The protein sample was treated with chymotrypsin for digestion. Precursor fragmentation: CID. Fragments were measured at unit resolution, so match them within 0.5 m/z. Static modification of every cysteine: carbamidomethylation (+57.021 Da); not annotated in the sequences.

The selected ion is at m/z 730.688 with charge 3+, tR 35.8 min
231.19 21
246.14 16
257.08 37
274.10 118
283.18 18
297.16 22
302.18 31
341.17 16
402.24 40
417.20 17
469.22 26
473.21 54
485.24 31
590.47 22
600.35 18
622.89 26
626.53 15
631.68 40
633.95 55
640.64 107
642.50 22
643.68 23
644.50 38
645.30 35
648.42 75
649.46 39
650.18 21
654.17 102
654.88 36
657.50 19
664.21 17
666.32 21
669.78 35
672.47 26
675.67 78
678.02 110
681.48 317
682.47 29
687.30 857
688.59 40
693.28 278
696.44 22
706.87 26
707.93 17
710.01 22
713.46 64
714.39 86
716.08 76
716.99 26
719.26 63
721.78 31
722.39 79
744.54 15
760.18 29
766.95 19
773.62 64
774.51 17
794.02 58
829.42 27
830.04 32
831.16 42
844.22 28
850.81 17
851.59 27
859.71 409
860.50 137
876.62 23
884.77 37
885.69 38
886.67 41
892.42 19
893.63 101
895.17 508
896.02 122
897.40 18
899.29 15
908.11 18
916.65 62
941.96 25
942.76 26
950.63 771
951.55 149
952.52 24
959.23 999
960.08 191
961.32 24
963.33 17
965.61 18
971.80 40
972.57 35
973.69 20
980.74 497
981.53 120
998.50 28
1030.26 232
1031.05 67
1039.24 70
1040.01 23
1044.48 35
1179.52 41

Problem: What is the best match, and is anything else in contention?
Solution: LCQAGDDSNSNKKNADLQVL
Probability: 99%

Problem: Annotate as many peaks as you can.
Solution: 231.19 is y2, 274.10 is b2, 402.24 is b3, 473.21 is b4, 654.17 is b18+++, 672.47 is y12++, 687.30 is b19+++, 693.28 is y19+++, 710.01 is b13++, 716.08 is y13++, 760.18 is b7, 859.71 is y16++, 895.17 is y17++, 959.23 is y18++, 980.74 is b18++, 1030.26 is b19++ or y19-H2O++